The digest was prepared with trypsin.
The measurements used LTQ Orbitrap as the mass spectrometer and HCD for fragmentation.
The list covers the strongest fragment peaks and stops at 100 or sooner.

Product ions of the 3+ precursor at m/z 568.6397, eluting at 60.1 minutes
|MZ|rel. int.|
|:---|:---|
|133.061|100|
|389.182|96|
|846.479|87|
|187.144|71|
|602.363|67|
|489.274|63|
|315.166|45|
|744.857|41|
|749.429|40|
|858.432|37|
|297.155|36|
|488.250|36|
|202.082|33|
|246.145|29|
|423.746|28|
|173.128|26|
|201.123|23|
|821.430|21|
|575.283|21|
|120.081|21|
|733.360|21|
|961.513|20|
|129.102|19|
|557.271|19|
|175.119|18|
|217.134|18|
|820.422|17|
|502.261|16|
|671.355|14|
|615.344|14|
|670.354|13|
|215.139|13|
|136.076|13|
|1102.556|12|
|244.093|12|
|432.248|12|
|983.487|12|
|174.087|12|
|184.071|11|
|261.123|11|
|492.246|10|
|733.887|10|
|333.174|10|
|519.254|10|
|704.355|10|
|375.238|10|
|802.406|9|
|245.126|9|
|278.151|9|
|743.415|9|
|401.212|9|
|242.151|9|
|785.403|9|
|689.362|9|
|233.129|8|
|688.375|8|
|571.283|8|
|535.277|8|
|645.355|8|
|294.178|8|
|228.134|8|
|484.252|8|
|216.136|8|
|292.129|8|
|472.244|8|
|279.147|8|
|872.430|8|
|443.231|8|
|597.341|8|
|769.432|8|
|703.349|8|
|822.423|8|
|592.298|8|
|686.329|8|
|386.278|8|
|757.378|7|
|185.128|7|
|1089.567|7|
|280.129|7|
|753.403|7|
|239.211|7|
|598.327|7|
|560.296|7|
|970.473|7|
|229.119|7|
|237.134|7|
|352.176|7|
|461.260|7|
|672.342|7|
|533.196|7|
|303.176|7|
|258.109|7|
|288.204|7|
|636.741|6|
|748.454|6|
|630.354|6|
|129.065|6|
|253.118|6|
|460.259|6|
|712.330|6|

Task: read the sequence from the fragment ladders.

The precursor ion at m/z 568.6397 carries charge 3+, so its neutral mass is 1702.897 Da.

Reading the y ions from the C-terminus, with water plus a proton (19.018) as the start:
y1 175.119: +156.101 = R
y2 288.204: +113.085 = L/I
y3 375.238: +87.034 = S
y4 489.274: +114.036 = N
y5 602.363: +113.089 = L/I
y6 749.429: +147.066 = F
y7 846.479: +97.050 = P
y8 961.513: +115.034 = D
y9 1089.567: +128.054 = Q
MH+ minus the last y ion: 614.34 = a gap, left open

b series, reading in from the N-terminus, initial value a proton (1.007):
b2 216.136: +215.129 = a gap consistent with K + S
b4 401.212: +185.076 = a gap consistent with A + N, or G + Q
b5 502.261: +101.049 = T
b6 615.344: +113.083 = L/I
b7 743.415: +128.071 = Q
b8 858.432: +115.017 = D
b10 1102.556: +244.124 = a gap consistent with F + P, or L/I + M

So far the sequence reads <gap 215.129><gap 185.076>TLQDPFLNSLR, with masses in place of the unread parts. Any L could be I.

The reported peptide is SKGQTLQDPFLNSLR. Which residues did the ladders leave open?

215.129 = SK (calculated 215.127)
185.076 = GQ (calculated 185.080)
The peptide's calculated mass is 1702.900 Da.

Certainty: 99%
Peak assignments: 846.479 = y7; 602.363 = y5; 489.274 = y4; 315.166 = LNS internal; 749.429 = y6; 858.432 = b8; 297.155 = LNS-H2O internal; 423.746 = y7++; 120.081 = imm F; 961.513 = y8; 175.119 = y1; 502.261 = b5; 615.344 = b6; 1102.556 = b10; 375.238 = y3; 743.415 = b7; 401.212 = b4; 484.252 = b5-H2O; 216.136 = b2; 472.244 = y4-NH3; 597.341 = b6-H2O; 1089.567 = y9; 598.327 = b6-NH3; 288.204 = y2